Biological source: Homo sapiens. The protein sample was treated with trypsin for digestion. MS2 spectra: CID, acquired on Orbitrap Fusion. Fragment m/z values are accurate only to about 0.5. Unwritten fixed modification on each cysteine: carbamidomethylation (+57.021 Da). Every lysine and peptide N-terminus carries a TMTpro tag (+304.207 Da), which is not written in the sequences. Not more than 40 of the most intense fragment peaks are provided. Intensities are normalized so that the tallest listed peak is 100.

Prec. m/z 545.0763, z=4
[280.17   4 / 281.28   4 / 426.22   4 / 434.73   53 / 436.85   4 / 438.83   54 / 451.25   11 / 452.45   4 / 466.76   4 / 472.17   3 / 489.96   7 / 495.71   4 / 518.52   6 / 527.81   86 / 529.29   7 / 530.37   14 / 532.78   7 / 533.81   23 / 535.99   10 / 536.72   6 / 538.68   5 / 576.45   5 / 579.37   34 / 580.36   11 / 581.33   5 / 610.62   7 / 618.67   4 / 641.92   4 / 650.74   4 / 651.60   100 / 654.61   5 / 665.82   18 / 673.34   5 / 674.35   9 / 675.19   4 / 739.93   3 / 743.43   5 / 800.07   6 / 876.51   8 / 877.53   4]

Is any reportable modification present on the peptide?
No.

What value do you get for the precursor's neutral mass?
2176.276 Da; that is (m/z − 1.00728) times 4.

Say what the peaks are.
* 451.25 = y1 +K
* 579.37 = y2 +Q
* 876.51 = y5 +PSI
* 438.83 = y5^2+
* 651.60 = b5^2+
* 743.43 = b7^2+ +PS
* 800.07 = b8^2+ +I
* 674.35 = y3-18
* 452.45 = y1 isotope
* 580.36 = y2 isotope
* 675.19 = y3-18 isotope
* 877.53 = y5 isotope

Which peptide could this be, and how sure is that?
1. YICQKPSIQK, near certain, 98%